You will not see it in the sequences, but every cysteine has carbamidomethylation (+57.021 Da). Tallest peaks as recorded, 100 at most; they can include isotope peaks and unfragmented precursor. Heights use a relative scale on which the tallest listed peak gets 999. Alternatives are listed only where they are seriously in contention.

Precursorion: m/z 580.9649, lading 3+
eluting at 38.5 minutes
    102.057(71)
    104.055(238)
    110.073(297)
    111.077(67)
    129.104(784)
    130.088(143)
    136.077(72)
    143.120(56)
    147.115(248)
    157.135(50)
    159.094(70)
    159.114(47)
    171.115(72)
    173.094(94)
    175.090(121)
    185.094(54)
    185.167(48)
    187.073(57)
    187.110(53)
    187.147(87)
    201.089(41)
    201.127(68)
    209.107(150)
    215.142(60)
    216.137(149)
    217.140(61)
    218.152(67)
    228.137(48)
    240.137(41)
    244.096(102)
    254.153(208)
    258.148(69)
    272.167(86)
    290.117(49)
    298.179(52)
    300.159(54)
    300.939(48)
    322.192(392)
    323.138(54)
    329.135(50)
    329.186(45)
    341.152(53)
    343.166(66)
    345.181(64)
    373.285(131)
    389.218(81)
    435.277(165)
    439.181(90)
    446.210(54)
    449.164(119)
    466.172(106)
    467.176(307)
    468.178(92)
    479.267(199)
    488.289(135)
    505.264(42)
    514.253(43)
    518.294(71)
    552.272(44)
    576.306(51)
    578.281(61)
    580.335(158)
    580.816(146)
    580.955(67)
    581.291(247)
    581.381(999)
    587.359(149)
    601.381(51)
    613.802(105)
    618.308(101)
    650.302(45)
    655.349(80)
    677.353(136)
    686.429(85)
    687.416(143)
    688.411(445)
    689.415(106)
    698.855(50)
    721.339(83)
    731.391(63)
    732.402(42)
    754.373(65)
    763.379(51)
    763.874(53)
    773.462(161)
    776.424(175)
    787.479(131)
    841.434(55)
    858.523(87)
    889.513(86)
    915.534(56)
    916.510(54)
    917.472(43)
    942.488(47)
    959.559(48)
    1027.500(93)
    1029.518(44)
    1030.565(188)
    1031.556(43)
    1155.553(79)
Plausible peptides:
* SKEGLAGAGEWHELEK 0.99
Modifications: none; Molecular formula: C76H117N21O26; Theoretical neutral mass: 1739.8479 Da; Share of listed intensity explained: 24%; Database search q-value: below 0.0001; Precursor neutral mass: 1739.873 Da
Explained peaks:
y1 +K 147.12
y4 +ELE 518.29
y5 +H 655.35
y6 +W 841.43
y8 +GE 1027.50
y8++ 514.25
y10 +GA 1155.55
y10++ 578.28
y11++ +A 613.80
y13++ +GL 698.86
y14++ +E 763.38
b2 +SK 216.14
b3 +E 345.18
b3++ 173.09
b5++ +GL 258.15
y1-H2O 129.10
y1-NH3 130.09
immonium E 102.06
immonium H 110.07
immonium W 159.09
immonium H iso1 111.08
y14++ iso1 763.87

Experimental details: Conditions of this sample: material: bacterial cells; medium: meat simulation medium; time: exponential growth phase. Proteolysis was carried out with trypsin. These are HCD spectra acquired on Q Exactive HF-X.